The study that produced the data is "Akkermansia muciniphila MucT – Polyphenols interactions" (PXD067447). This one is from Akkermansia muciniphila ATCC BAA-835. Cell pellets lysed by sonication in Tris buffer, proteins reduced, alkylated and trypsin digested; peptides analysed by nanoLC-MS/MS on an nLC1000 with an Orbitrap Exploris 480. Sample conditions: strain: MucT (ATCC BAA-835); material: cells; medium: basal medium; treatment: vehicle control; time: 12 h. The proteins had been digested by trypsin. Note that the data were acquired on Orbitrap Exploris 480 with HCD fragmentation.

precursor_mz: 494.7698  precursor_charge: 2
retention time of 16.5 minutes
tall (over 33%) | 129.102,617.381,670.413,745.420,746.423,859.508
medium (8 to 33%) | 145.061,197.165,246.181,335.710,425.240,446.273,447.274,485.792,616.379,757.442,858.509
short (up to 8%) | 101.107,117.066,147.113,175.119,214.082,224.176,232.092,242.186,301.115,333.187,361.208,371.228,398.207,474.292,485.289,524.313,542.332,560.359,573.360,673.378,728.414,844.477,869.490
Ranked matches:
1. SGSSPVLDVK (confident, 99%)
Theoretical neutral mass: 987.5237 Da
Precursor mass error: +1.4 ppm
Bond coverage: 8 of 9
Organism: Akkermansia muciniphila
Fragment ions: imm(K) 101.107; a(2) 117.066; y(1)-H2O 129.102; b(2) 145.061; y(1) 147.113; b(3)-H2O 214.082; b(3) 232.092; y(2) 246.181; b(4)-H2O 301.115; y(6)²⁺ 335.710; y(3) 361.208; internal-PVLD 425.240; y(4) 474.292; y(5) 573.360; y(6) 670.413; y(7) 757.442; y(8) 844.477
Probable second peptide in the scan: KLEGIITGR, charge 2, m/z 493.80; its peaks: y(1) 175.119; b(2) 242.186; y(3) 333.187; b(3) 371.228; y(4) 446.273; y(6) 616.379; y(7) 745.420; y(8) 858.509